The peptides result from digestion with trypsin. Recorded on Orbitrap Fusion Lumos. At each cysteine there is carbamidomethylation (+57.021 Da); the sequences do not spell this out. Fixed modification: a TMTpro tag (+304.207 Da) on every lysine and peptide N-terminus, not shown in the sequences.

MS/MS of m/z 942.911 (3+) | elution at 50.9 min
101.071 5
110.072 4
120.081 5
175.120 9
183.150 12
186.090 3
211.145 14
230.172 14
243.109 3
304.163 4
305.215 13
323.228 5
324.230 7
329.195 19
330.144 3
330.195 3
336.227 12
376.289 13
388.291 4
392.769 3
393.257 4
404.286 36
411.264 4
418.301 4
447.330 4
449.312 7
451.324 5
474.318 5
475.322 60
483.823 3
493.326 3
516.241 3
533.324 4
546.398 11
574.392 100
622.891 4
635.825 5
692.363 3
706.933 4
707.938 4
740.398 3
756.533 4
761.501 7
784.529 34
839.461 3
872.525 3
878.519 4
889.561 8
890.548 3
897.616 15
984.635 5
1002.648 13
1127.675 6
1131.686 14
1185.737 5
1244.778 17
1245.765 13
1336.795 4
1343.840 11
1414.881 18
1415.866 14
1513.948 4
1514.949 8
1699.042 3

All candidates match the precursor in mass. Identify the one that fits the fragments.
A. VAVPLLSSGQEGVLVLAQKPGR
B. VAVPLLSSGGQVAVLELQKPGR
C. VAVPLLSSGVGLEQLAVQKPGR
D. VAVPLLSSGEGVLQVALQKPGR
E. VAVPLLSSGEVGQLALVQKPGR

B.

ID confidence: very high
Peaks accounted for:
| m/z | ion |
|---|---|
| 175.120 | y1 |
| 329.195 | y3 |
| 761.501 | y4 |
| 889.561 | y5 |
| 1002.648 | y6 |
| 1131.686 | y7 |
| 1244.778 | y8 |
| 622.891 | y8^2 |
| 1343.840 | y9 |
| 1414.881 | y10 |
| 707.938 | y10^2 |
| 1513.948 | y11 |
| 1699.042 | y13 |
| 404.286 | b1 |
| 475.322 | b2 |
| 574.392 | b3 |
| 784.529 | b5 |
| 897.616 | b6 |
| 872.525 | y5-NH3 |
| 376.289 | a1 |
| 447.330 | a2 |
| 546.398 | a3 |
| 756.533 | a5 |
| 183.150 | int PL-CO |
| 186.090 | int GQ |
| 211.145 | int PL |
| 243.109 | int GGQ |
| 324.230 | int PLL |
| 330.144 | int SGGQ |
| 411.264 | int PLLS |
| 101.071 | Q immonium |
| 305.215 | cleaved tag |